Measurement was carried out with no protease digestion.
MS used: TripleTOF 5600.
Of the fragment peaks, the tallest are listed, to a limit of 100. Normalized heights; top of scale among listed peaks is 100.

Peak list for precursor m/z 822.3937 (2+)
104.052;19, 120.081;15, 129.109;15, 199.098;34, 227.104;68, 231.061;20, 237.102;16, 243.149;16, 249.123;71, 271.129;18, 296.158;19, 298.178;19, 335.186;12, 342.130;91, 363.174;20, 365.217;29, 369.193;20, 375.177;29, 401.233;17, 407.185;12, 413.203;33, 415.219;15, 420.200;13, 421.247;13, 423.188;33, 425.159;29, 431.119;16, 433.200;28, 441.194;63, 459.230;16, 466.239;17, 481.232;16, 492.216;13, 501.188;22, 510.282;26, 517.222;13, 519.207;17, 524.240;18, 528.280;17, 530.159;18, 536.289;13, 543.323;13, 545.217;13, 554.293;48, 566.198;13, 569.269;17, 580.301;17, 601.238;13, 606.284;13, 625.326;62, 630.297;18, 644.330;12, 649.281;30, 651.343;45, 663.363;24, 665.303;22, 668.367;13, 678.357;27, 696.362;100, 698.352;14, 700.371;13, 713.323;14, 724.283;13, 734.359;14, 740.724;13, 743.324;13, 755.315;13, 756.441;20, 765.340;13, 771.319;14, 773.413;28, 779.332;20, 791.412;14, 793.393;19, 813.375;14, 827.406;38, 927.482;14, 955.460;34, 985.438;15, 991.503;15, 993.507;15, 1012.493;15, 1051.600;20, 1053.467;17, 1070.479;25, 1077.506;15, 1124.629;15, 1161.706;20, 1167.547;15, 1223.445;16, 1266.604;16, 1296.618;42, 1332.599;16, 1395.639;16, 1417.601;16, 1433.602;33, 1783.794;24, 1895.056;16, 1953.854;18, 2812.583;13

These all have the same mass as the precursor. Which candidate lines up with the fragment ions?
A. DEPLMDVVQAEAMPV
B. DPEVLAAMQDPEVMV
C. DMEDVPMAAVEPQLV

B (DPEVLAAMQDPEVMV).

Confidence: very strong
Fragment annotation:
104.052: imm. M
249.123: y2
342.130: b3
413.203: a4
423.188: b4-H2O
441.194: b4
459.230: y4-H2O
536.289: b5-H2O
554.293: b5
625.326: b6
668.367: a7
678.357: b7-H2O
696.362: b7
813.375: p-H2O^2
827.406: b8
955.460: b9
1053.467: b10-NH3
1070.479: b10
1167.547: b11
1296.618: b12
1395.639: b13